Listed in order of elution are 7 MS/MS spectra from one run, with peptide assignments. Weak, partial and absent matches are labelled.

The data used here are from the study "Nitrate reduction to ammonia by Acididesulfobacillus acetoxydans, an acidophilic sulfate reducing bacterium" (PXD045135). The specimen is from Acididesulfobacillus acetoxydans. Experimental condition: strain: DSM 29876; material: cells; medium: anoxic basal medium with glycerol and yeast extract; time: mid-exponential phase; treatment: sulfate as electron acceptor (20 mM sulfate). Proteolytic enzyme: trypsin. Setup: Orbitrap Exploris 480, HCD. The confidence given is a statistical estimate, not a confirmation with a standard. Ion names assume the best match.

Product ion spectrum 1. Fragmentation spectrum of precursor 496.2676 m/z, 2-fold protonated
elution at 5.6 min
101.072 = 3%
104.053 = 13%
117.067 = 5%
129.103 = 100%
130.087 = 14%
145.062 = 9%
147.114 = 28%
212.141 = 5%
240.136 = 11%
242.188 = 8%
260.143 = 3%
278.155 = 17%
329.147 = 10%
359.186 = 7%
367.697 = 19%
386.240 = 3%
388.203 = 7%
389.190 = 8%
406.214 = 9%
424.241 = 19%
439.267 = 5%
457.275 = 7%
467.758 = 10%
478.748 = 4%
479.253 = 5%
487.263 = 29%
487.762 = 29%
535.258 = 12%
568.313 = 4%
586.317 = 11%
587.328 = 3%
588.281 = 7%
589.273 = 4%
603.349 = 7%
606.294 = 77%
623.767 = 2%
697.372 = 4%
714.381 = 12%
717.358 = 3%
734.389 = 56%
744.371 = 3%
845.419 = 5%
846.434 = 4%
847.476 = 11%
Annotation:
101.072: Q immonium
104.053: M immonium
117.067: a2
129.103: y1-H2O
130.087: y1-NH3
145.062: b2
147.114: y1
240.136: b3-H2O
242.188: internal LK
260.143: y2-H2O
278.155: y2
329.147: internal AEQ
359.186: y6-NH3^2+
367.697: y6^2+
386.240: b4
388.203: y3-H2O
389.190: y3-NH3
406.214: y3
424.241: y7^2+
439.267: b5-H2O
457.275: b5
467.758: y8^2+
487.263: p-H2O^2+
487.762: p-H2O^2+ M+1
535.258: y4
568.313: b6-H2O
586.317: b6
588.281: y5-H2O
589.273: y5-NH3
606.294: y5
714.381: b7
717.358: y6-NH3
734.389: y6
845.419: b8
847.476: y7
Candidates: {"GSLKAEQMK": "very strong"}
Precursor error: +3.9 ppm | Cleavages seen: 8 of 8 | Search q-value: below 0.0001 | From protein: 4Fe-4S ferredoxin, iron-sulphur binding, conserved site (DEACI_4128, A0A8S0Y4V7) | Protein positions: 354-362 | Observed mass: 990.521 Da | Residues the ladder does not order: none

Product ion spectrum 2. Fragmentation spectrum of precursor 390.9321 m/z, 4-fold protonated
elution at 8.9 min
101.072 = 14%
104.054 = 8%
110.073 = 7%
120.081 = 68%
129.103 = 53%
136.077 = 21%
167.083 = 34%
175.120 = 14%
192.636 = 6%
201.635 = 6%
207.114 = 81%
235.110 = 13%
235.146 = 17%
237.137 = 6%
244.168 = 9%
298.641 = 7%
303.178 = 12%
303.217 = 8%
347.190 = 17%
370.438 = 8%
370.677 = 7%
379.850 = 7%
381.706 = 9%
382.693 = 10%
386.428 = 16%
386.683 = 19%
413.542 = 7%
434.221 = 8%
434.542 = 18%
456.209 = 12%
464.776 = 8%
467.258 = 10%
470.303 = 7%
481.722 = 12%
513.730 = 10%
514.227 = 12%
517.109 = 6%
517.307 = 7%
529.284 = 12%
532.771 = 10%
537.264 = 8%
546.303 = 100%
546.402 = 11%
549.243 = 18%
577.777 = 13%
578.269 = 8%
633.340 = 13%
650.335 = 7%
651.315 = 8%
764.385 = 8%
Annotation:
101.072: a1
104.054: M immonium
120.081: F immonium
175.120: y1
303.178: y2
382.693: y6^2+
386.428: p-H2O^4+
386.683: p-NH3^4+
434.221: y3
434.542: y10^3+
456.209: y7^2+
481.722: y8-CH4SO^2+
513.730: y8^2+
514.227: y8^2+ M+1
549.243: y4
577.777: y9^2+
651.315: y10^2+
764.385: y6
Candidates: {"QMFKDM(ox)SKDMQR": "very strong"}
Precursor error: +6.3 ppm | Cleavages seen: 9 of 11 | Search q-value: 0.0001 | From protein: Ferritin-related protein (DEACI_2402, A0A8S0WP70) | Protein positions: 35-46 | Observed mass: 1559.699 Da | Residues the ladder does not order: Q1-M2, S7-K8

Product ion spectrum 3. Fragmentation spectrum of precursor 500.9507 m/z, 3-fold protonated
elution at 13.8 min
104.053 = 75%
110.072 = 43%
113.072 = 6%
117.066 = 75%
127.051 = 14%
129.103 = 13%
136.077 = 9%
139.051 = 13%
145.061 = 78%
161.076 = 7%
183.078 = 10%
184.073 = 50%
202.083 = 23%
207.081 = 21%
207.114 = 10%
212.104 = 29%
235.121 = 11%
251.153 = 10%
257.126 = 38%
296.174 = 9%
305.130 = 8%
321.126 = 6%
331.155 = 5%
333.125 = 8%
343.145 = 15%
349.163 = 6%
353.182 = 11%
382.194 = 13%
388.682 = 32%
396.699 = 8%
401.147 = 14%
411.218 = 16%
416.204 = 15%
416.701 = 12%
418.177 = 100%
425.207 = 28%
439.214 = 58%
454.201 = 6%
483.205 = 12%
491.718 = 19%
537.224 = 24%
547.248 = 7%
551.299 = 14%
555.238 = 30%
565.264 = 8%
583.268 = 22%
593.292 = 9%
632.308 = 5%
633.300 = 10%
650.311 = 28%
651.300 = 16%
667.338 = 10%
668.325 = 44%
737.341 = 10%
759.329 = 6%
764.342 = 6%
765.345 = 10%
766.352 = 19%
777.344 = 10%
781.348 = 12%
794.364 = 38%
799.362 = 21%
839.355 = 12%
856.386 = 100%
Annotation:
136.077: Y immonium
296.174: y4^2+
551.299: y9^2+
Candidates: {"ASLKLANPDYRPR": "weak"}
Observed mass: 1499.830 Da

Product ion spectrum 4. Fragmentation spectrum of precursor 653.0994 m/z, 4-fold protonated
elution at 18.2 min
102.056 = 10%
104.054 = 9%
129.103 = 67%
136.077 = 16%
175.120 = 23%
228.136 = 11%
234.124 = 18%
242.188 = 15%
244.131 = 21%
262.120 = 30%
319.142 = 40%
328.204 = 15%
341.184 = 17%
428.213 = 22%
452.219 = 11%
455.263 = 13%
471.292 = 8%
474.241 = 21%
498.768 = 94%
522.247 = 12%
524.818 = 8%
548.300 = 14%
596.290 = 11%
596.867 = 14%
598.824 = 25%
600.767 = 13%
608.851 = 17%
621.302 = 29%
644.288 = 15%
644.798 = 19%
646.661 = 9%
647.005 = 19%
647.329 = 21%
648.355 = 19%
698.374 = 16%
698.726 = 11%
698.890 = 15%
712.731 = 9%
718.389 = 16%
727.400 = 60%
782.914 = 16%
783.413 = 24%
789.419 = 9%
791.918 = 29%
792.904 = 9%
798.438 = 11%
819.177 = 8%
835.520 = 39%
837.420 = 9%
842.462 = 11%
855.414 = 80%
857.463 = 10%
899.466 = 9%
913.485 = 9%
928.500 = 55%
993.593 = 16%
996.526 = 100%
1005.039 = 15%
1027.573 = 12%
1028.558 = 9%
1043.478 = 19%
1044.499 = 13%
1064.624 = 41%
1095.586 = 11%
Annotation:
102.056: E immonium
104.054: M immonium
175.120: y1
244.131: b3
474.241: b5
498.768: y9^2+
548.300: y10^2+
598.824: y11^2+
648.355: y12^2+
698.374: b15-H2O^2+
698.890: y13^2+
712.731: y21^3+
718.389: y14-H2O^2+
727.400: y14^2+
782.914: y15-H2O^2+
783.413: y15-NH3^2+
789.419: y23^3+
791.918: y15^2+
798.438: b17-H2O^2+
842.462: y7
857.463: b9
899.466: y8
928.500: b10
996.526: y9
1027.573: b11
1095.586: y10
Candidates: {"SGVMVKPASAVEGTVTVPGDKSISHR": "very strong"}
Precursor error: +1.6 ppm | Cleavages seen: 14 of 25 | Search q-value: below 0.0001 | From protein: 3-phosphoshikimate 1-carboxyvinyltransferase (aroA, A0A8S0W8S4) | Protein positions: 2-27 | Observed mass: 2608.368 Da | Residues the ladder does not order: S1-V3, M4-V5, K6-S9, D20-H25
Likely also present: NFGMPHPEGYR (2+), giving b2 262.120, b3 319.142, y5 621.302, y7 855.414, y9 1043.478

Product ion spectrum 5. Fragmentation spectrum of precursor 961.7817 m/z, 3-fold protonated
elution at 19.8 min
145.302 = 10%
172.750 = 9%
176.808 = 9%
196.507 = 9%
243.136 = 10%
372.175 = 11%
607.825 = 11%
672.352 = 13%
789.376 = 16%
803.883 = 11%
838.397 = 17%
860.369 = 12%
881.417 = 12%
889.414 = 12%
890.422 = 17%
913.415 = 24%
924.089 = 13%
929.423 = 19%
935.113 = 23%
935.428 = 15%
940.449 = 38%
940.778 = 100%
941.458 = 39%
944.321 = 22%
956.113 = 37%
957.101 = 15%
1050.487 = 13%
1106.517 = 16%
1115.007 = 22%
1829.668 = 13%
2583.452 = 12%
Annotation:
243.136: b2
372.175: b3
607.825: y10^2+
672.352: y11^2+
913.415: b7
924.089: y22^3+
929.423: y15^2+
940.449: p-CH4SO^3+
940.778: p-CH4SO^3+ M+1
956.113: p-NH3^3+
1050.487: y17^2+
Candidates: {"IEEFHQEIHDM(ox)DEHLFRNNTNAK": "strong"}
Precursor error: +6.6 ppm | Cleavages seen: 8 of 22 | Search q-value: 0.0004 | From protein: Uncharacterized protein (DEACI_0266, A0A8S0X2Z7) | Protein positions: 231-253 | Observed mass: 2882.323 Da | Residues the ladder does not order: F4-Q6, H9-D12, H14-K23

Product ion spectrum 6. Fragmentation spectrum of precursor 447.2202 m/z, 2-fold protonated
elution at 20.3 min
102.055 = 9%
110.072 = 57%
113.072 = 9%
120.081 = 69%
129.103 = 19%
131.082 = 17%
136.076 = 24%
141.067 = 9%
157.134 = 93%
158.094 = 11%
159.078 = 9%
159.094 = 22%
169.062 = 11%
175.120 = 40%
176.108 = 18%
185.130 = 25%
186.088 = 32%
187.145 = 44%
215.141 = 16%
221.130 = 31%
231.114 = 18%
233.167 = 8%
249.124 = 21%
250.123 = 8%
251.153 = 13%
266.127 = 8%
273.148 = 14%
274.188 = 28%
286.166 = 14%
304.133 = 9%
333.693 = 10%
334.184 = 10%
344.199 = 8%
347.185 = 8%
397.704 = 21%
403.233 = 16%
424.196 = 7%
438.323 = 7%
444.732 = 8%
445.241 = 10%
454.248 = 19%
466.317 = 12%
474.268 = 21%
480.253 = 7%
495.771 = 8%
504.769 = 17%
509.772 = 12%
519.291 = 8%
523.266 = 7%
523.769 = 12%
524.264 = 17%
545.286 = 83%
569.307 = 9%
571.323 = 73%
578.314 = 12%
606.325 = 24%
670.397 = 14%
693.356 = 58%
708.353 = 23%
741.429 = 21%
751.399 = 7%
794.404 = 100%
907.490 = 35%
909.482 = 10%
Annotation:
136.076: Y immonium
158.094: a2
159.094: W immonium
169.062: b2-NH3
175.120: y1
186.088: b2
273.148: y4^2+
545.286: y4
708.353: y5
Candidates: {"ANYPWSR": "moderate"}
Observed mass: 892.426 Da
Likely also present: GTLHWVSAGHAVPAEVR (4+), giving b2 159.078, y2 274.188, y3 403.233, y4 474.268, y5 571.323, y6 670.397, y7 741.429

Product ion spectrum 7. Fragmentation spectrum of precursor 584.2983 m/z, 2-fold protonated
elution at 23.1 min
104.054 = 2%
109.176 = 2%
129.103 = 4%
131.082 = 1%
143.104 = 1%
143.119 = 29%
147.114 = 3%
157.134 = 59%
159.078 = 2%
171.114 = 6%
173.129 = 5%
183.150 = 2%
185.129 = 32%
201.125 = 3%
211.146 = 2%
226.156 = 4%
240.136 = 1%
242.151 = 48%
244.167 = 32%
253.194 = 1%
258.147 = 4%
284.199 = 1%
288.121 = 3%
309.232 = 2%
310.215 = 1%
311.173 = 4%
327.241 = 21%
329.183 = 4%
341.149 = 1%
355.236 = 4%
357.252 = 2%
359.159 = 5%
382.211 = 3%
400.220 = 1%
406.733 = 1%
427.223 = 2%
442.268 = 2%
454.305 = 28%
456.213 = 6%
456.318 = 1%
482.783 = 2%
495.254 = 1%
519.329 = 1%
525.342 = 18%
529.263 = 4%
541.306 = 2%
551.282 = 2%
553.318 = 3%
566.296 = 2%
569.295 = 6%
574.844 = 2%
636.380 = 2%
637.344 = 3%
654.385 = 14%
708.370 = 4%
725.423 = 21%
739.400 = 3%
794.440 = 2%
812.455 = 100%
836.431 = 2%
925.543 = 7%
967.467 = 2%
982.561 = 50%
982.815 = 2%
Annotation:
104.054: M immonium
129.103: y1-H2O
147.114: y1
173.129: a2
201.125: b2
495.254: y4
566.296: y5
708.370: y7
836.431: y8
967.467: y9
Candidates: {"SIMQAAASNFK": "strong"}
Precursor error: +5.7 ppm | Cleavages seen: 6 of 10 | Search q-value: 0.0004 | From protein: Aldehyde dehydrogenase family (DEACI_1276, A0A8S0VWA3) | Protein positions: 234-244 | Observed mass: 1166.582 Da | Residues the ladder does not order: S1-I2, S8-F10
Likely also present: ALGISAEAPLPK (2+), giving b2 185.129, b3 242.151, y2 244.167, b4 355.236, y3 357.252, b5 442.268, y4 454.305, y5 525.342, y6 654.385, y7 725.423, y8 812.455, y9 925.543, y10 982.561